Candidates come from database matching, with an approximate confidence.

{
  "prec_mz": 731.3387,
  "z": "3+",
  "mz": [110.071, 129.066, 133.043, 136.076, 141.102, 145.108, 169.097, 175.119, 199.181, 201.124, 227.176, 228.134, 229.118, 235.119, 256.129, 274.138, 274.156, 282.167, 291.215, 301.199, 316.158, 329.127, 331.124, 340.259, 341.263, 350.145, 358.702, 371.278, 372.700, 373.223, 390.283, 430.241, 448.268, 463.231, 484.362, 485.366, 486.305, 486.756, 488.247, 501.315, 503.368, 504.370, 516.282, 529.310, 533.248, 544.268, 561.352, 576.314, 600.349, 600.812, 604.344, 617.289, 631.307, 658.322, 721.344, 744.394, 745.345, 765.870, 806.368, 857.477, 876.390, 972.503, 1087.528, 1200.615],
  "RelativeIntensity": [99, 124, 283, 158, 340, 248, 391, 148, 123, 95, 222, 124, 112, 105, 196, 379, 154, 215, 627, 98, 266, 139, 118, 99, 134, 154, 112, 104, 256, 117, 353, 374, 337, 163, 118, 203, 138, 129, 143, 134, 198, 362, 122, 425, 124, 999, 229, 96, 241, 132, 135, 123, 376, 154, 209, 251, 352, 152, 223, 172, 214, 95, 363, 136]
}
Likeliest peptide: [iTRAQ4plex]-HPHDIIDDIN[Deamidated]SGAVEC[Carbamidomethyl]PAS
Probability: 98%
Modifications: an iTRAQ 4-plex tag on the N-terminus, deamidation on N10 and carbamidomethylation on C16
Formula: C89[13C]3H142N25[15N]O34S
Calculated mass: 2190.9973 Da
Error: -1.4 ppm
Share of listed intensity explained: 44%
Bonds covered: 11 of 18
Species: Mus musculus
Precursor neutral mass: 2190.994 Da
Residues the ladder does not order: P2-H3, S11-A13, V14-C16, P17-S19
Peak identities:
274.14: y3
282.17: b1
516.28: b3
631.31: b4
316.16: b4(2+)
744.39: b5
372.70: b5(2+)
857.48: b6
972.50: b7
486.76: b7(2+)
1087.53: b8
544.27: b8(2+)
1200.62: b9
600.81: b9(2+)
658.32: b10(2+)
765.87: b13(2+)
256.13: y3-H2O
721.34: b12-H2O(2+)
228.13: internal-GAV
329.13: internal-C[Carbamidomethyl]PA
331.12: internal-N[Deamidated]SGA
350.15: internal-PHD
463.23: internal-PHDI
576.31: internal-PHDII
110.07: immonium H
133.04: immonium C(cam)
145.11: cleaved tag

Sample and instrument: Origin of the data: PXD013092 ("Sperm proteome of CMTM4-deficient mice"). The sample material stems from Mus musculus. Experimental condition: material: sperm; itraq mix: Cmtm4 knockout and wild type. Enzyme used for proteolysis: trypsin. Mass spectrometer: Q Exactive.